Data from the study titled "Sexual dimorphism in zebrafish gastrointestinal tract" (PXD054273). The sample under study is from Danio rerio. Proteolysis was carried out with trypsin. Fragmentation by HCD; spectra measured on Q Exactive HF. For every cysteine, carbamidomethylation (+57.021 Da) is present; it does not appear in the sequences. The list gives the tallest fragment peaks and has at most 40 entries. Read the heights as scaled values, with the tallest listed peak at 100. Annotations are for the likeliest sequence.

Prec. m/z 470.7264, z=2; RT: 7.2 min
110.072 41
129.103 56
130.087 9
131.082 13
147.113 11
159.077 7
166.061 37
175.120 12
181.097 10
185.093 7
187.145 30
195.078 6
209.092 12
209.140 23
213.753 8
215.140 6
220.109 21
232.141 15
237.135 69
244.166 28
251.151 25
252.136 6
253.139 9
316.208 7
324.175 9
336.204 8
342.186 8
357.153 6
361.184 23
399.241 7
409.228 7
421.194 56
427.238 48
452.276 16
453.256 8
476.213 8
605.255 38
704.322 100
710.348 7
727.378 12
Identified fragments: y6 at 704.322 | b2 at 237.135 | y7 2+ at 421.194 | immonium H at 110.072 | y5 at 605.255 | a2 at 209.140 | y3 at 361.184 | y2 at 232.141 | y1 at 175.120 | y4 at 476.213 | b3 at 336.204
Best match: VHVEDEGR
Confidence in the match: 99%
Runners-up: none
Modified residues: none; Theoretical neutral mass: 939.4410 Da; Mass error: -2.9 ppm; Matched intensity: 47%; Bonds covered: 7 of 7; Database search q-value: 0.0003; Measured neutral mass: 939.438 Da; Residues the ladder does not order: none